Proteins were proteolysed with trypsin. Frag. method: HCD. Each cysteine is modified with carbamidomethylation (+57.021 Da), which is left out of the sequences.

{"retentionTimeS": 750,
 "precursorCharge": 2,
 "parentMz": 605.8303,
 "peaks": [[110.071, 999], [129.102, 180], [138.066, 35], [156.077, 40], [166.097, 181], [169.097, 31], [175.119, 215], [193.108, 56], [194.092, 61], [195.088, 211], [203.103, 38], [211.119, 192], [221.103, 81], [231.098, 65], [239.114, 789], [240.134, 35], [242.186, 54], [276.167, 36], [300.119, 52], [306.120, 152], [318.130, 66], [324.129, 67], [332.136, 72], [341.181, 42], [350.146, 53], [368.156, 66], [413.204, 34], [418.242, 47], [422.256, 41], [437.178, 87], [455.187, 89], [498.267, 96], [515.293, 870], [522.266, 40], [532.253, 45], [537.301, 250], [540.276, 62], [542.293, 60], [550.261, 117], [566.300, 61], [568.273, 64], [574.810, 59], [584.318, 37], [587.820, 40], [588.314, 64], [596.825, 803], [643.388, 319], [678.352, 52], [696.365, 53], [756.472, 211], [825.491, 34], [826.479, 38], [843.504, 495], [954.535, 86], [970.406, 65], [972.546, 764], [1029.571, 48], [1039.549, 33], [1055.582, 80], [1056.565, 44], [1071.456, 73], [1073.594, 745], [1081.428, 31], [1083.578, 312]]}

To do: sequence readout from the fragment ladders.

Taking the precursor at m/z 605.8303 with its charge of 2+, we get a neutral mass of 1209.646 Da.

y series, read from the C-terminus, beginning at water plus a proton (19.018):
y1 175.119: +156.101 = R
y2 276.167: +101.048 = T
y4 418.242: +142.075 = possibly A + A
y5 515.293: +97.051 = P
y6 643.388: +128.095 = K
y7 756.472: +113.084 = L/I
y8 843.504: +87.032 = S
y9 972.546: +129.042 = E
y10 1073.594: +101.048 = T
Mass difference, last y ion to MH+: 137.06 = H

b ions, from the N-terminus, starting at a proton (1.007):
b2 239.114: +238.107 = a mass that would fit H + T
b3 368.156: +129.042 = E
b4 455.187: +87.031 = S
b5 568.273: +113.086 = L/I
b6 696.365: +128.092 = K

What the steps support is HTESLKP{142.075}TR; they leave the rest open. Any L could be I.

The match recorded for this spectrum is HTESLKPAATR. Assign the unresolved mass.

AA accounts for the 142.075 gap (calc. 142.074).
Total: 1209.647 Da calculated, 1209.646 Da from the precursor.

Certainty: 99%
What each peak is: 175.119 -> y1; 276.167 -> y2; 418.242 -> y4; 515.293 -> y5; 643.388 -> y6; 756.472 -> y7; 843.504 -> y8; 422.256 -> y8++; 972.546 -> y9; 1073.594 -> y10; 537.301 -> y10++; 239.114 -> b2; 368.156 -> b3; 455.187 -> b4; 568.273 -> b5; 696.365 -> b6; 498.267 -> y5-NH3; 825.491 -> y8-H2O; 826.479 -> y8-NH3; 954.535 -> y9-H2O; 1055.582 -> y10-H2O; 1056.565 -> y10-NH3; 221.103 -> b2-H2O; 350.146 -> b3-H2O; 437.178 -> b4-H2O; 550.261 -> b5-H2O; 678.352 -> b6-H2O; 211.119 -> a2; 540.276 -> a5; 596.825 -> parent-H2O++; 169.097 -> internal PA; 203.103 -> internal TE-CO; 231.098 -> internal TE; 240.134 -> internal PAA; 242.186 -> internal LK; 300.119 -> internal TES-H2O; 318.130 -> internal TES; 341.181 -> internal PAAT; 110.071 -> imm. H